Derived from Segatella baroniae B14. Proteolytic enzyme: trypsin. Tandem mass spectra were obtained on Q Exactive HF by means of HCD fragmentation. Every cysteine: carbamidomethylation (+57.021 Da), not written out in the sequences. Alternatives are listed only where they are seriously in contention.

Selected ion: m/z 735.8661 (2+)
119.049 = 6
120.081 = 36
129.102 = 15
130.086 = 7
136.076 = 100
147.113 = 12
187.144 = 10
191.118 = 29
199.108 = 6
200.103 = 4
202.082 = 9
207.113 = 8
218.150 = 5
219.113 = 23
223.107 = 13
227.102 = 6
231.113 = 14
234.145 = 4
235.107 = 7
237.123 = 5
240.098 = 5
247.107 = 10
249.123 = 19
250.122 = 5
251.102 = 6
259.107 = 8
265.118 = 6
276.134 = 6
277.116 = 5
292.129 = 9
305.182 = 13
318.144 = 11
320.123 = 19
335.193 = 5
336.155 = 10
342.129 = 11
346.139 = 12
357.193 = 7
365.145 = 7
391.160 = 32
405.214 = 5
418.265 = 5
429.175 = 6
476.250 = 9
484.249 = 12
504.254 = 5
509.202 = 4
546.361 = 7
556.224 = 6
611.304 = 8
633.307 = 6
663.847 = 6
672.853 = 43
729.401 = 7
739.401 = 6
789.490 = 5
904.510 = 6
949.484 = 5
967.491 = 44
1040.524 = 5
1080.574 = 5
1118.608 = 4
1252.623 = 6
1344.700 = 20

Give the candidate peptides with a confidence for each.
AFGDIPMKFETSK
Conf.: 99%

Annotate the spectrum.
967.491 y8 | 120.081 imm F | 391.160 b4 | 191.118 a2 | 219.113 b2 | 320.123 internal FGD | 129.102 y1-H2O | 147.113 y1 | 484.249 y8++ | 611.304 y5 | 130.086 y1-NH3 | 357.193 internal PMK | 1252.623 y11 | 276.134 b3 | 739.401 y6 | 633.307 internal PMKFE | 405.214 internal KFE | 949.484 y8-H2O | 1080.574 y9 | 335.193 y3 | 234.145 y2
Looks chimeric with: EFSYSNYQQAYTLPEDVDKDKISAK [z=4] - 218.150 y2 | 277.116 b2 | 305.182 y3 | 418.265 y4 | 546.361 y5 | 904.510 y8 | 1118.608 y10 | 1344.700 y12